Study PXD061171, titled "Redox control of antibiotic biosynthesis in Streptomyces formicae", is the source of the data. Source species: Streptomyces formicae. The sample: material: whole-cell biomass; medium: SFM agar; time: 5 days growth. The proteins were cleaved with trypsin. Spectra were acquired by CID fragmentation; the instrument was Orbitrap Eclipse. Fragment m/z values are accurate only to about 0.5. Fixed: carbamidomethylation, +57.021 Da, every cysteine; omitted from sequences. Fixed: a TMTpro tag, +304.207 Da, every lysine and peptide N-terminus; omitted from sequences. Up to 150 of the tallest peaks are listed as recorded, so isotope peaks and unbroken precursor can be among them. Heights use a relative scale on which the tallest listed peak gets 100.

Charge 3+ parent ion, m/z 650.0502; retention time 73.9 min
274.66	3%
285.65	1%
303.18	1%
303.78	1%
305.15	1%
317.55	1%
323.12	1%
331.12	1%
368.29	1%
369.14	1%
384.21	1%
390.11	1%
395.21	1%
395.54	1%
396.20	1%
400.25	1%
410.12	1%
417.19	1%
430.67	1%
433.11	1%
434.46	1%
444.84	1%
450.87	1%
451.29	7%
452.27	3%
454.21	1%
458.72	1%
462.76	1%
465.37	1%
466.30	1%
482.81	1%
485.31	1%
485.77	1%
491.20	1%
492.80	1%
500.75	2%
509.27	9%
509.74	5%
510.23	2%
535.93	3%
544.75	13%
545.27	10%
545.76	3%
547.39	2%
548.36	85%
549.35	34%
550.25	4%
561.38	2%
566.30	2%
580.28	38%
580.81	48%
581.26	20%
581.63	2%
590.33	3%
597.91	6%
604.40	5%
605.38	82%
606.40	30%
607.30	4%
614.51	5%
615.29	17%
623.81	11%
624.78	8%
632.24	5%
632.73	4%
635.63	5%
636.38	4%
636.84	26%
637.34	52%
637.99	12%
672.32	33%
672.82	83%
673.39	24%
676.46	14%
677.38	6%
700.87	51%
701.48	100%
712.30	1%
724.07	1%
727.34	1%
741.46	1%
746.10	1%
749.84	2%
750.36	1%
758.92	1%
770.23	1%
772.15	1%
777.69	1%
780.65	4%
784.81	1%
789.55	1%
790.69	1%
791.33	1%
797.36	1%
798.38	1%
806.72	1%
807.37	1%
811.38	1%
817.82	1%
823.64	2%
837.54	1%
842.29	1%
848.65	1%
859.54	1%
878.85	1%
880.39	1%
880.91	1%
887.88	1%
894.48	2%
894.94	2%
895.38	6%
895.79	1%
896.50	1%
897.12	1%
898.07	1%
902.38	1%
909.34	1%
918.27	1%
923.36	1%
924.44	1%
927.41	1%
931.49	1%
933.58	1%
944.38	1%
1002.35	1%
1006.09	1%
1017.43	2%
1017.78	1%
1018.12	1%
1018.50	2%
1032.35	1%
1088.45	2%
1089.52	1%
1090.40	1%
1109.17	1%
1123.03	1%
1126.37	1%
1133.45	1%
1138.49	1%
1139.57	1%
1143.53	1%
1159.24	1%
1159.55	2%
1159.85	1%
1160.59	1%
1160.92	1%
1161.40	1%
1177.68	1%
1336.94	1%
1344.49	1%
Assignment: QLEENVAALAGPK
How sure: 0.99
Modifications: only the fixed ones | Matched intensity: 51% | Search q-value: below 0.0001 | Protein: Putative ion channel subunit (KY5_5152c, A0A291QED4) | Position in protein: 317-329 | Observed mass: 1947.129 Da
Matched peaks: [(451.29, "y1"), (548.36, "y2"), (274.66, "y2++"), (605.38, "y3"), (676.46, "y4"), (509.27, "b6++"), (544.75, "b7++"), (1159.55, "b8"), (580.81, "b8++"), (636.84, "b9++"), (672.82, "b10++"), (700.87, "b11++"), (535.93, "b7-H2O++"), (452.27, "y1 13C"), (549.35, "y2 13C"), (606.40, "y3 13C"), (677.38, "y4 13C")]